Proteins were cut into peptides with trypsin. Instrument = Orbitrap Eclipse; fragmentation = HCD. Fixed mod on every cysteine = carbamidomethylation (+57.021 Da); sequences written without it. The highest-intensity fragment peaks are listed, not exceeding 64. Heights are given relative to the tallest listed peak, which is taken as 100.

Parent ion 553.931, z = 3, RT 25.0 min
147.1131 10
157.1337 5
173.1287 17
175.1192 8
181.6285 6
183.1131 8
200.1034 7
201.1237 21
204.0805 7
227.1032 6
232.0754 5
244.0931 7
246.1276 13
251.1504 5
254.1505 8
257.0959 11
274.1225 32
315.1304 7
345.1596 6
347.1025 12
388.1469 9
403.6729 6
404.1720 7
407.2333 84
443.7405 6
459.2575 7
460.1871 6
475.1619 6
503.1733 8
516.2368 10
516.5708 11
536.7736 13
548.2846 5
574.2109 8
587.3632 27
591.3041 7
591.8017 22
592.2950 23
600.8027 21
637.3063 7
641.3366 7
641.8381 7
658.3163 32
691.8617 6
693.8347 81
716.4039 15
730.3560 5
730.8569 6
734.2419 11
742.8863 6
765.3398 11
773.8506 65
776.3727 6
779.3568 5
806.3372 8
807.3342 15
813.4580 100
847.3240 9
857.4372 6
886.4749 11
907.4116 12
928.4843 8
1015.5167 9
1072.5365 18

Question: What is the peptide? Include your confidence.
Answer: ICADQGSDPEGNLRK
Probability correct: 0.99

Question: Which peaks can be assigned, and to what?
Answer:
147.1131 y1
204.0805 internal CA-CO
227.1032 internal PE
232.0754 internal CA
244.0931 internal DQ
246.1276 a2
274.1225 b2
315.1304 internal ADQ
345.1596 b3
347.1025 internal CAD
388.1469 internal DQGS
407.2333 y7++
460.1871 b4
475.1619 internal CADQ
516.2368 y14+++
516.5708 y14+++ isotope
536.7736 y10++
587.3632 y5
591.8017 y11-H2O++
592.2950 y11-NH3++
600.8027 y11++
658.3163 y12++
693.8347 y13++
716.4039 y6
765.3398 y14-NH3++
773.8506 y14++
813.4580 y7
847.3240 b8
928.4843 y8
1015.5167 y9
1072.5365 y10